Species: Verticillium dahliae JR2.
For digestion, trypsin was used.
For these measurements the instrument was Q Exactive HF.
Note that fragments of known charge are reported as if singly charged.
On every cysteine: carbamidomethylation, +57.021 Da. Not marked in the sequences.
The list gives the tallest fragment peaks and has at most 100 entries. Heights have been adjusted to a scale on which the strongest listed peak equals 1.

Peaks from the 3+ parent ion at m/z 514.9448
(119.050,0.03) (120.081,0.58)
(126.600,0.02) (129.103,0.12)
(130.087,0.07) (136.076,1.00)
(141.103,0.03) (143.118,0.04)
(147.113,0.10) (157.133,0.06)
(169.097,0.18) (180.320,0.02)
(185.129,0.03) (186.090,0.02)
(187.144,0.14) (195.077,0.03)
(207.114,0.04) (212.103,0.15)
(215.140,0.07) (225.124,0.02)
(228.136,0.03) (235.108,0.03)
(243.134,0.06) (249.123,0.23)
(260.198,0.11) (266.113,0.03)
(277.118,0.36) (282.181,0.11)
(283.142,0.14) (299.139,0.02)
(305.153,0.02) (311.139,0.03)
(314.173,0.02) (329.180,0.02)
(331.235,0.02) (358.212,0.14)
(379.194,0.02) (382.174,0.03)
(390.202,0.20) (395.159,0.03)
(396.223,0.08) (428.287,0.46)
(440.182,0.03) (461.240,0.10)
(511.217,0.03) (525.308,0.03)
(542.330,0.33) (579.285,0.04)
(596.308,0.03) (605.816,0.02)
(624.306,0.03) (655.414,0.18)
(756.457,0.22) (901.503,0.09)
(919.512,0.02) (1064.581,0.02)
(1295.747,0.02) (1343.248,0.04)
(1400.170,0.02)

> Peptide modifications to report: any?
Negative.

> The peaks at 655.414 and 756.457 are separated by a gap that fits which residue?
Here the gap is 101.043, a match for threonine (T) with its residue mass of 101.048.

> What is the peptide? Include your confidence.
FELAYYTINPAIK
Confidence in the match: high, 99%

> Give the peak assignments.
- immonium F, 120.081
- y1-H2O, 129.103
- y1-NH3, 130.087
- immonium Y, 136.076
- int. PA-CO, 141.103
- y1, 147.113
- int. LA-CO, 157.133
- int. PA, 169.097
- int. LA, 185.129
- int. TI-CO, 187.144
- int. AY-CO, 207.114
- int. NP, 212.103
- int. TI, 215.140
- int. EL-H2O, 225.124
- int. IN, 228.136
- int. AY, 235.108
- int. EL, 243.134
- a2, 249.123
- y2, 260.198
- b2, 277.118
- int. PAI, 282.181
- int. NPA, 283.142
- int. ELA, 314.173
- int. TIN, 329.180
- y3, 331.235
- b3, 390.202
- int. INPA, 396.223
- y4, 428.287
- b4, 461.240
- y5-NH3, 525.308
- y5, 542.330
- a5, 596.308
- b5, 624.306
- y6, 655.414
- y7, 756.457
- y8-H2O, 901.503
- y8, 919.512
- y9-H2O, 1064.581

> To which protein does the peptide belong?
Argininosuccinate synthase (BJF96_g8571, A0A2J8D106), residues 129 to 141.

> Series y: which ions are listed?
y1, y2, y3, y4, y5, y6, y7 and y8.

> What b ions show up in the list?
b2, b3, b4 and b5.

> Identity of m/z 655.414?
It is y6 at m/z 655.414: the last 6 residues (INPAIK), charge 1+.